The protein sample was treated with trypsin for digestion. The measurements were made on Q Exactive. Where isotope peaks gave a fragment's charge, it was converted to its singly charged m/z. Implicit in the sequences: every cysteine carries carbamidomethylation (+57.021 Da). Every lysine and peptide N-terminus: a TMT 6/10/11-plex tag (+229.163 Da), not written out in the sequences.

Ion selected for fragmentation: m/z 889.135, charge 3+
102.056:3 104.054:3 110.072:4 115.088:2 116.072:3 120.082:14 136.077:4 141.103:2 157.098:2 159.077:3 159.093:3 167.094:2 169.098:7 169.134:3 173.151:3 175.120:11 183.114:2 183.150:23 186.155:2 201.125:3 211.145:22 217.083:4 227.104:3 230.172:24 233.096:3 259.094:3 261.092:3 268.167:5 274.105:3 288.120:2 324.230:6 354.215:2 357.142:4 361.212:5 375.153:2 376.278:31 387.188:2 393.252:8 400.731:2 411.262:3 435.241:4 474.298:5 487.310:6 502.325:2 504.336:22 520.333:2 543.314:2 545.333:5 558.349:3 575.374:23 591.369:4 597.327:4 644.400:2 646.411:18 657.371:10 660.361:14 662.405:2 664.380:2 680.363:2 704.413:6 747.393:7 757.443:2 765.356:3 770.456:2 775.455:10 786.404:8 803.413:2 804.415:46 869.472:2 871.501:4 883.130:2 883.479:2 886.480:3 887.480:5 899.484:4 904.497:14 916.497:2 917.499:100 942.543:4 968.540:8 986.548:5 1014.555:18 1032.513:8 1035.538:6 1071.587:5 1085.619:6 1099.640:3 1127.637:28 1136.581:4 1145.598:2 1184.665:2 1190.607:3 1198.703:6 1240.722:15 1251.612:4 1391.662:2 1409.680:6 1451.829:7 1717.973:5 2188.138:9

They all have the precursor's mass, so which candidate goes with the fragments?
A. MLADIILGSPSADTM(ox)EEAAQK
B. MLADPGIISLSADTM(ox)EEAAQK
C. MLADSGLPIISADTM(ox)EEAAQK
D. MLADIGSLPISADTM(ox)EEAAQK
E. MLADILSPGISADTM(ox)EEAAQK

Choice C, MLADSGLPIISADTM(ox)EEAAQK.

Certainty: 99%
What each peak is: 102.056: imm. E, 104.054: imm. M, 159.077: internal SA, 183.114: internal IS-H2O, 183.150: internal LP-CO, 201.125: internal IS, 211.145: internal LP, 217.083: internal DT, 230.172: tag ion, 259.094: internal EE, 268.167: internal GLP, 274.105: internal ADS, 288.120: internal ADT, 324.230: internal LPI, 361.212: b1+, 375.153: internal SADT, 376.278: y1+, 387.188: internal LADS, 411.262: internal PIIS, 474.298: b2+, 487.310: y2-NH3+, 504.336: y2+, 545.333: b3+, 558.349: y3-NH3+, 575.374: y3+, 597.327: internal PIISAD, 646.411: y4+, 660.361: b4+, 747.393: b5+, 757.443: y5-H2O+, 775.455: y5+, 786.404: b6-H2O+, 804.415: b6+, 883.130: parent-H2O+++, 886.480: y6-H2O+, 899.484: b7-H2O+, 904.497: y6+, 917.499: b7+, 1014.555: b8+, 1099.640: a9+, 1127.637: b9+, 1240.722: b10+